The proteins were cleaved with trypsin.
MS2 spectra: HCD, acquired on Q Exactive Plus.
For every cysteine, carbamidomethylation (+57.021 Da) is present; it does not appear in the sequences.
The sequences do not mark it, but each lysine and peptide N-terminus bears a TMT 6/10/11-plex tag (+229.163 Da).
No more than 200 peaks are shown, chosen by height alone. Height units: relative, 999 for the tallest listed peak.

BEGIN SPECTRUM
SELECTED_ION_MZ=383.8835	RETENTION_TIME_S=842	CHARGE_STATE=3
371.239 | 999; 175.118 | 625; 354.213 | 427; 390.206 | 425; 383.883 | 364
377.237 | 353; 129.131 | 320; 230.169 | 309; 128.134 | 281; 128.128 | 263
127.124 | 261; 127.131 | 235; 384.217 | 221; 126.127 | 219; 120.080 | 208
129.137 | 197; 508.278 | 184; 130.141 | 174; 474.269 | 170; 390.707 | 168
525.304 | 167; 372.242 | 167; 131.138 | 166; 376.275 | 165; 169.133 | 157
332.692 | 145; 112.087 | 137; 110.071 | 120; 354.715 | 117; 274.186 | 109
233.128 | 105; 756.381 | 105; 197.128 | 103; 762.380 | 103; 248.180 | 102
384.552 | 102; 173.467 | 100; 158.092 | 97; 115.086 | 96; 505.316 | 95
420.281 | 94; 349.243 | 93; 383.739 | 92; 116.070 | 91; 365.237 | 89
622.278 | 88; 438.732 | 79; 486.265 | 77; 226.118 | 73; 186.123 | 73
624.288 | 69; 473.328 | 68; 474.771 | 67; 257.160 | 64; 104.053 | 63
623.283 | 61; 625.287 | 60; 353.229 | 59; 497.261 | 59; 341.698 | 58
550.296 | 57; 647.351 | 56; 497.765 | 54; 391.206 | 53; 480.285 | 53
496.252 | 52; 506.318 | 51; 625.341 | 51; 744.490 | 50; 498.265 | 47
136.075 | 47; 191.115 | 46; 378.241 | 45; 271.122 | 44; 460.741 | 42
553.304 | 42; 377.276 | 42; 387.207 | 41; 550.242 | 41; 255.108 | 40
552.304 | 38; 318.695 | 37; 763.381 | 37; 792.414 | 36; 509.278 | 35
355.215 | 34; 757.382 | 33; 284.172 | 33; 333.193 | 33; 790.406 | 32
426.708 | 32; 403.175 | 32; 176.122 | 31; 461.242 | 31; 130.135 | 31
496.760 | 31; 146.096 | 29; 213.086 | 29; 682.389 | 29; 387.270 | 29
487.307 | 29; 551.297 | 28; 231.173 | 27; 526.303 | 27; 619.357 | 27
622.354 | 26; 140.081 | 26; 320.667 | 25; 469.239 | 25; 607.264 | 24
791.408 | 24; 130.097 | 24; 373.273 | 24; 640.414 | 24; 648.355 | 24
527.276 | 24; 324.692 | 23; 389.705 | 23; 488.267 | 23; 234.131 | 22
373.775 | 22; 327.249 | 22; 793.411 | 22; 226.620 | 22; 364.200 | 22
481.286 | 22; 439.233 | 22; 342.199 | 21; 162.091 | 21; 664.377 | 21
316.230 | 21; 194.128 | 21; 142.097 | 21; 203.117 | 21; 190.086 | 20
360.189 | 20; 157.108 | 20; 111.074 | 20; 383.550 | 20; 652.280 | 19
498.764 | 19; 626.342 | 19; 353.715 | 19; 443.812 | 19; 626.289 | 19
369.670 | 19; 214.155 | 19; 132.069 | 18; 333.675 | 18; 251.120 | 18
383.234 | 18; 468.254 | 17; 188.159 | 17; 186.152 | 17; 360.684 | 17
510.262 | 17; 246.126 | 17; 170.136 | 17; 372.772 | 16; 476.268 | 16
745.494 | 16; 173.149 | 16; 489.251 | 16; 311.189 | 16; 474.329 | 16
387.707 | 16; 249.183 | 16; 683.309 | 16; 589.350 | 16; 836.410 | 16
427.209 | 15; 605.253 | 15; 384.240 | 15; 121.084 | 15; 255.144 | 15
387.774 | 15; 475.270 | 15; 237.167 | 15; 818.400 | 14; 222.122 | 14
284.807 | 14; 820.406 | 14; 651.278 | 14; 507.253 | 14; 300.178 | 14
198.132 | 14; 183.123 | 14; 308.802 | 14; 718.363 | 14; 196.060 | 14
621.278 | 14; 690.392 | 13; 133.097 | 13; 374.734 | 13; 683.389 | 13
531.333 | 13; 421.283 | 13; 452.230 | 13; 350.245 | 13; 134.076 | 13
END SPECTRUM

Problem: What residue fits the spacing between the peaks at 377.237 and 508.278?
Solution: Between the peaks lies a gap of 131.041, matching methionine (M), for which the residue mass is 131.040.

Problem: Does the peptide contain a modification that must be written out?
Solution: No, none to report.

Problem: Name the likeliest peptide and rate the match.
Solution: FMRDPVR, confident, 99%

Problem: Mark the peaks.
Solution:
104.053  immonium M
112.087  immonium R-NH3
120.080  immonium F
121.084  immonium F 13C
126.127  reporter ion
127.124  reporter ion
127.131  reporter ion
128.128  reporter ion
128.134  reporter ion
129.131  reporter ion
129.137  reporter ion
130.135  reporter ion
130.141  reporter ion
131.138  reporter ion
157.108  y1-H2O
158.092  y1-NH3
169.133  internal PV-CO
170.136  internal PV-CO 13C
175.118  y1
176.122  y1 13C
186.123  y3²⁺
197.128  internal PV
198.132  internal PV 13C
213.086  internal DP
230.169  whole tag
231.173  whole tag 13C
257.160  y2-NH3
274.186  y2
332.692  b3²⁺
333.193  b3²⁺ 13C
349.243  a1
350.245  a1 13C
353.229  y3-H2O
354.213  y3-NH3
355.215  y3-NH3 13C
371.239  y3
372.242  y3 13C
377.237  b1
378.241  b1 13C
383.883  parent³⁺
384.217  parent³⁺ 13C
384.552  parent³⁺ 13C2
387.207  y6²⁺
387.707  y6²⁺ 13C
390.206  b4²⁺
390.707  b4²⁺ 13C
391.206  b4²⁺ 13C2
403.175  internal MRD
438.732  b5²⁺
439.233  b5²⁺ 13C
468.254  y4-H2O
469.239  y4-NH3
480.285  a2
481.286  a2 13C
486.265  y4
488.267  b6²⁺
508.278  b2
509.278  b2 13C
625.341  y5-NH3
626.342  y5-NH3 13C
647.351  b3-NH3
648.355  b3-NH3 13C
664.377  b3
756.381  y6-NH3
757.382  y6-NH3 13C
762.380  b4-NH3
763.381  b4-NH3 13C

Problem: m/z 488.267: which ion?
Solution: The peak at m/z 488.267 is the ion b6²⁺, which here means the first 6 residues (FMRDPV), charge 2+.

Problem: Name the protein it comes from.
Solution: ATP-dependent RNA helicase eIF4A (CTHT_0067210, G0SGQ7, Chaetomium thermophilum), residues 218 to 224.

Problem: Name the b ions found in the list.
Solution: b1, b2, b3, b4, b5 and b6.